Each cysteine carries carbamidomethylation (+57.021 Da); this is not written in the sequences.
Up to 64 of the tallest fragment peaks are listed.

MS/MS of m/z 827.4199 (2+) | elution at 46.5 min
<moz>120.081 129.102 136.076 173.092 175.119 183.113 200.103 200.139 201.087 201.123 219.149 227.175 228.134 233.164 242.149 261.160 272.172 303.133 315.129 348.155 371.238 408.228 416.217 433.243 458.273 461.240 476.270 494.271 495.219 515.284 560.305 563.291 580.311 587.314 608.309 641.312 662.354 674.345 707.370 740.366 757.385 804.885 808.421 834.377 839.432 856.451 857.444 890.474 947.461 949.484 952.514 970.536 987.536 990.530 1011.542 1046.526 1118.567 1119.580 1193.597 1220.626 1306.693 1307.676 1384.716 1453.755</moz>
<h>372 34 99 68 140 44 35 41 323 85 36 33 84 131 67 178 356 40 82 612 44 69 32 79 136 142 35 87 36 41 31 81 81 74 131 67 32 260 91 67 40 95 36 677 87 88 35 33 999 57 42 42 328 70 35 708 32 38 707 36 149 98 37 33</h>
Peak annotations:
y1 +R	175.119
y2 +P	272.172
y3 +V	371.238
y4 +S	458.273
y5 +E	587.314
y6 +S	674.345
y7 +C	834.377
y8 +L	947.461
y9 +V	1046.526
y10 +F	1193.597
y11 +L	1306.693
y12 +F	1453.755
b2 +AE	201.087
b3 +F	348.155
b4 +L	461.240
b5 +F	608.309
b6 +V	707.370
a2	173.092
a4	433.243
a5	580.311
int(FL-CO)	233.164
int(FL)	261.160
int(FLF)	408.228
F immonium	120.081
Candidates, best first: {"AEFLFVLCSESVPR": 0.99}
Mass error: +1.2 ppm
Bonds covered: 12 of 13
Source protein: Chaperone Ric-8A (RIC8A, Q9NPQ8)
Organism: Homo sapiens

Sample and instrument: The sample derives from Homo sapiens. The sample: run type: fraction series; strain: Hep3B; material: cells; health: hepatocellular carcinoma; method: Q Exactive, data-dependent LC-MS/MS; fraction: fraction 14. Fragmentation type: HCD.